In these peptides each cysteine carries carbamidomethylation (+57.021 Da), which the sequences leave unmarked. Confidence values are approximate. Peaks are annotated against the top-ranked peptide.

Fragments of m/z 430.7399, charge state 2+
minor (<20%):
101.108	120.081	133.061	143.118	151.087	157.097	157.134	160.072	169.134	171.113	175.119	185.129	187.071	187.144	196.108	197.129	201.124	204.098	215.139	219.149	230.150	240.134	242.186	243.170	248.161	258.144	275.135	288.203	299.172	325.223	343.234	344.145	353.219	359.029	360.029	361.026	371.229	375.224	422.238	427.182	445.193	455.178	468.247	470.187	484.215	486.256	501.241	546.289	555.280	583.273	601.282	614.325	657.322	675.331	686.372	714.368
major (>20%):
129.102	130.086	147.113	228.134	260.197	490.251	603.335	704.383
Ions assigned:
| m/z | ion |
|---|---|
| 147.113 | y1 |
| 260.197 | y2 |
| 375.224 | y3 |
| 490.251 | y4 |
| 603.335 | y5 |
| 704.383 | y6 |
| 157.097 | b1 |
| 258.144 | b2 |
| 371.229 | b3 |
| 486.256 | b4 |
| 601.282 | b5 |
| 714.368 | b6 |
| 130.086 | y1-NH3 |
| 242.186 | y2-H2O |
| 243.170 | y2-NH3 |
| 686.372 | y6-H2O |
| 240.134 | b2-H2O |
| 353.219 | b3-H2O |
| 468.247 | b4-H2O |
| 583.273 | b5-H2O |
| 129.102 | a1 |
| 230.150 | a2 |
| 343.234 | a3 |
| 187.144 | internal TI-CO |
| 197.129 | internal TI-H2O |
| 215.139 | internal TI |
| 344.145 | internal IDD |
| 445.193 | internal TIDD |
| 101.108 | Imm-K |
Candidate peptides:
1. [Formyl]-KTIDDLK, 90%
Mods: formylation on the N-terminus
Calculated monoisotopic mass: 859.4651 Da
Error: +0.2 ppm
Matched intensity: 68%
Precursor neutral mass: 859.465 Da
Order not shown by the fragments: none

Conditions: Species of origin: Homo sapiens. Experimental condition: material: skin epidermis. Proteolysis: trypsin. Measured on Q Exactive (HCD).